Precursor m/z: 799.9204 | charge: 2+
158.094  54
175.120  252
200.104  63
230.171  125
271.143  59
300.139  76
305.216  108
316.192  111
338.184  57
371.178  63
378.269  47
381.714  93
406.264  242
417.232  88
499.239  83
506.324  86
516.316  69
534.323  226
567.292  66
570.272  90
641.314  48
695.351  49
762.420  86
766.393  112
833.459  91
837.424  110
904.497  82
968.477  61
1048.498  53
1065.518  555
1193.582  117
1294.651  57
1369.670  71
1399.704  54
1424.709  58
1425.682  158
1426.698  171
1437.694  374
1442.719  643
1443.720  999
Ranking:
1. (tmtpro)-TQPMAAQAASYR [very high, 99%]
Formula: C62[13C]7H112N18[15N]2O21S; Monoisotopic mass: 1597.8207 Da; Share of listed intensity explained: 50%; Order not shown by the fragments: A8-S10
Annotated peaks: y1-NH3 = 158.09; y1 = 175.12; internal-AQ = 200.10; internal-AAQ = 271.14; internal-PMA = 300.14; cleaved tag = 305.22; y2 = 338.18; internal-PMAA = 371.18; a1 = 378.27; b1 = 406.26; internal-PMAAQ = 499.24; a2 = 506.32; b2-H2O = 516.32; b2 = 534.32; y5 = 567.29; internal-PMAAQA = 570.27; y6 = 695.35; b4 = 762.42; y7 = 766.39; b5 = 833.46; y8 = 837.42; b6 = 904.50; y9 = 968.48; y10-NH3 = 1048.50; y10 = 1065.52; y11 = 1193.58; b11 = 1424.71

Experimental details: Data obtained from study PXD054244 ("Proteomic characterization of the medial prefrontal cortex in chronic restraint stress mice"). The sample under study is from Mus musculus. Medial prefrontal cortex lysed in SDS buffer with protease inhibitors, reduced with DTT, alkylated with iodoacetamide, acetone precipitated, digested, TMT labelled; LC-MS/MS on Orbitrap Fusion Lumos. Sample conditions: material: medial prefrontal cortex. Peptides were produced with trypsin as the protease. Data were collected on Orbitrap Fusion Lumos.